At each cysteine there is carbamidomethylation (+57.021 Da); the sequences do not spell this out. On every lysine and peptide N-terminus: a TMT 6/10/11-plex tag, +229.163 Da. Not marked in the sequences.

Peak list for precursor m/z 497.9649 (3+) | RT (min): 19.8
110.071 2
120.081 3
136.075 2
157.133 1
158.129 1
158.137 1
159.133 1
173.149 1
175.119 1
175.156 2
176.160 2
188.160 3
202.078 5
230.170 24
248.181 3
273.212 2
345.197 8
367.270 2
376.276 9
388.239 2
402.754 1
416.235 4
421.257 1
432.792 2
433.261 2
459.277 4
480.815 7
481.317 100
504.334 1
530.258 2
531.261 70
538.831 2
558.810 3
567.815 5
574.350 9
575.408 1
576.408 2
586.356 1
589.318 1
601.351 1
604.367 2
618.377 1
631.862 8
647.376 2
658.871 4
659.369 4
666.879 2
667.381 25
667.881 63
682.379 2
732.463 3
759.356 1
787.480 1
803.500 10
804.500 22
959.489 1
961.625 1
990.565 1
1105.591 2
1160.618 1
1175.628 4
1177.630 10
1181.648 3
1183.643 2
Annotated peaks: y1 +K at 376.276; y2++ +K at 367.270; y3++ +M at 432.792; y4 +P at 961.625; y4++ at 481.317; y5++ +D at 538.831; y6++ +A at 574.350; b1 +D at 345.197; b2 +A at 416.235; b3 +D at 531.261; b5 +PM at 759.356; b6++ +K at 558.810; a2 at 388.239; internal PMK at 586.356; cleaved tag at 230.170
Suggested sequence: DADPMKK
Match probability: 99%
Mods: only the fixed ones | Monoisotopic mass: 1490.8735 Da | Intensity explained: 50% | Cleavages seen: 6 of 6 | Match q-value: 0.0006 | Observed mass: 1490.873 Da

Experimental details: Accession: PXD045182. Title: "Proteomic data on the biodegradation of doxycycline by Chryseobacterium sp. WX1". organism=Chryseobacterium sp. P567. Recorded for this sample: strain: WX1; material: cells; time: 24 h; medium: doxycycline degradation medium. Protease used: trypsin. How were the spectra acquired? On Orbitrap Exploris 480, using HCD.